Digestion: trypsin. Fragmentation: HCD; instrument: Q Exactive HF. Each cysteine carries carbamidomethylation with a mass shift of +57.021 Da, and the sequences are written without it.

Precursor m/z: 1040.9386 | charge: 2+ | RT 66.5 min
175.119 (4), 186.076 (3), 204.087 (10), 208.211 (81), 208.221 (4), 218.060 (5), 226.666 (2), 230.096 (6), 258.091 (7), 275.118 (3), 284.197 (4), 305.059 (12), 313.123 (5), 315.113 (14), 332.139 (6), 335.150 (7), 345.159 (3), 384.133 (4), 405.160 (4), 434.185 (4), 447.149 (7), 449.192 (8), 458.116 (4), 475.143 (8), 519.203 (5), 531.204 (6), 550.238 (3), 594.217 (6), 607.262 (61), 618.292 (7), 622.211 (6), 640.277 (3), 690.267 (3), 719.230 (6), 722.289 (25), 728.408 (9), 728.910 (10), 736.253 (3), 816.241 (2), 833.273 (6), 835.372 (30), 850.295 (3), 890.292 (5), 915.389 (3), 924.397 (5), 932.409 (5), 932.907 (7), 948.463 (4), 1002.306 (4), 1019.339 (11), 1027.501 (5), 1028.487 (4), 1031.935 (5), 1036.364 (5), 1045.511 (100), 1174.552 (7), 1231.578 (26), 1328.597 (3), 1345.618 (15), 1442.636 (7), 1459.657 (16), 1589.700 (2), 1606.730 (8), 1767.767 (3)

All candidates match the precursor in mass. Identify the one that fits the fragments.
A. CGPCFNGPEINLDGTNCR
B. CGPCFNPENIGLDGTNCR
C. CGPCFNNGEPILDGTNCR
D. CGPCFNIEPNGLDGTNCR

(C)
Count of matched b and y ions: 16 for A, 16 for B, 22 for C and 16 for D.

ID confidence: very high, 99%
Interpreted peaks:
mz,ion
175.119,y1
218.060,b2
230.096,int(PC-28)
258.091,int(PC)
315.113,b3
335.150,y2
405.160,int(PCF)
447.149,a4
449.192,y3
475.143,b4
519.203,int(PCFN)
550.238,y4
594.217,a5
607.262,y5
622.211,b5
690.267,int(PCFNNG)
719.230,b6-17
722.289,y6
736.253,b6
833.273,b7-17
835.372,y7
850.295,b7
890.292,b8-17
932.409,y16^2+
932.907,y16^2+ M+1
948.463,y8
1019.339,b9-17
1027.501,y9-18
1028.487,y9-17
1031.935,precursor-18^2+
1036.364,b9
1045.511,y9
1174.552,y10
1231.578,y11
1328.597,y12-17
1345.618,y12
1442.636,y13-17
1459.657,y13
1589.700,y14-17
1606.730,y14